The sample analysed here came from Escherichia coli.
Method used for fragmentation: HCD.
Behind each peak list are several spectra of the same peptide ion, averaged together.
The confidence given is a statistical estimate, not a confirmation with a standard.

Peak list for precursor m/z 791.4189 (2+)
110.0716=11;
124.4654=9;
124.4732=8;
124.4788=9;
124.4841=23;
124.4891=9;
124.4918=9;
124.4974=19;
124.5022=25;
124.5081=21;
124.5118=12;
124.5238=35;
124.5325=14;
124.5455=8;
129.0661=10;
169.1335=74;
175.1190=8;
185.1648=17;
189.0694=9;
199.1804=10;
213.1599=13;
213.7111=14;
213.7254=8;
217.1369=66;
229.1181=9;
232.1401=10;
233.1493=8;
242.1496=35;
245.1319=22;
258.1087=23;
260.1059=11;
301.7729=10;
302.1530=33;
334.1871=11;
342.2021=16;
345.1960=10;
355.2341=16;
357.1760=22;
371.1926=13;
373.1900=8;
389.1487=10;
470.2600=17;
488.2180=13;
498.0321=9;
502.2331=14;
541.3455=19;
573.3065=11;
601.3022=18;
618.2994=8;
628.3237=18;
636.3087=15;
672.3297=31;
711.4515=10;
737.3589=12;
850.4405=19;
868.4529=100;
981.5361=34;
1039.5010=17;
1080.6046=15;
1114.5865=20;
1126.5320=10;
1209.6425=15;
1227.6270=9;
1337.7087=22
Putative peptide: LMGAEVIPVHSGSATL 99%
Modified residues: none; Bond coverage: 8 of 15; Taxon: Escherichia coli; Order not fixed by the main ion series: L1-M2, P8-V9, H10-A14, T15-L16
Ion assignments: 233.1493 y(2), 672.3297 y(7), 868.4529 y(9), 981.5361 y(10), 1080.6046 y(11), 1209.6425 y(12), 1337.7087 y(14), 245.1319 b(2), 302.1530 b(3), 373.1900 b(4), 502.2331 b(5), 601.3022 b(6), 850.4405 y(9)-18, 217.1369 a(2), 345.1960 a(4), 573.3065 a(6), 258.1087 internal-GAE, 260.1059 internal-MGA, 334.1871 internal-PVH, 342.2021 internal-EVI, 357.1760 internal-GAEV, 389.1487 internal-MGAE, 110.0716 H immonium